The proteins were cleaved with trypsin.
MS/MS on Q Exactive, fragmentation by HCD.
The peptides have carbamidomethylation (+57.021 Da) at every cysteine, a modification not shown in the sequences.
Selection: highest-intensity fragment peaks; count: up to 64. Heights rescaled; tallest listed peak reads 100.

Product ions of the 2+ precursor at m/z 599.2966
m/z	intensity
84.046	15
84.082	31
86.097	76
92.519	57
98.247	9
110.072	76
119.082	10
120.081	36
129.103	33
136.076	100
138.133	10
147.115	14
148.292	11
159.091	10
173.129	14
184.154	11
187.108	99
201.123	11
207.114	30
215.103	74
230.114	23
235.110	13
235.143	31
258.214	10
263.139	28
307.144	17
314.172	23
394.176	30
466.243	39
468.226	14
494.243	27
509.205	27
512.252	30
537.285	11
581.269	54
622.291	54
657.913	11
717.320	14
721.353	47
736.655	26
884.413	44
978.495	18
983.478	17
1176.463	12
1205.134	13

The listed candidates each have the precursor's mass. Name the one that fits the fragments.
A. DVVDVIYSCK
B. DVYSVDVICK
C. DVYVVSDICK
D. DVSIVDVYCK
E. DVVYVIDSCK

Selected: E, DVVYVIDSCK.

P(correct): 99%
Peaks accounted for: [(136.076, "Imm-Y"), (187.108, "a2"), (86.097, "Imm-L/I"), (215.103, "b2"), (622.291, "y5"), (721.353, "y6"), (884.413, "y7"), (129.103, "y1-H2O"), (84.082, "Imm-K-NH3"), (235.143, "int(VY-CO)"), (394.176, "y3"), (263.139, "int(VY)"), (509.205, "y4"), (314.172, "b3"), (983.478, "y8"), (307.144, "y2"), (147.115, "y1")]